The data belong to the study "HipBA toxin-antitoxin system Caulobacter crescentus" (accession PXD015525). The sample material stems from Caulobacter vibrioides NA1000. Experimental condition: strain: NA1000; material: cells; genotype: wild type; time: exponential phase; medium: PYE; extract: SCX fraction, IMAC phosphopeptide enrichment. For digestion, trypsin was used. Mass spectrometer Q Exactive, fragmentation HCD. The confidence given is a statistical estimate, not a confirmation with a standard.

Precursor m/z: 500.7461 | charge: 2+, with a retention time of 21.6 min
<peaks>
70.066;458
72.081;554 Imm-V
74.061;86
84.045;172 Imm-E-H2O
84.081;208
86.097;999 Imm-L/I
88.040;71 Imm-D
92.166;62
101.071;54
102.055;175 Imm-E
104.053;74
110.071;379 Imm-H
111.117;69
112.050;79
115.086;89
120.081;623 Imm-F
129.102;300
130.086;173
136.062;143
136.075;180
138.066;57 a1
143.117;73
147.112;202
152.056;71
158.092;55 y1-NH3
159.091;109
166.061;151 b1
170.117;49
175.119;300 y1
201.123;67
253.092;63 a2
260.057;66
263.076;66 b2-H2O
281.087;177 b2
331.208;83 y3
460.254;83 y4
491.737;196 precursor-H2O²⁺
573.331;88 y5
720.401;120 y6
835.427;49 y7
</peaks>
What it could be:
* (fo)-HDFIEGVR, 0.90
PTMs: formylation on the N-terminus | Formula: C44H65N13O14 | Calculated monoisotopic mass: 999.4774 Da | Mass error: +0.3 ppm | Backbone bonds with an ion: 6 of 7 | Measured neutral mass: 999.478 Da | Residues the ladder does not order: G6-V7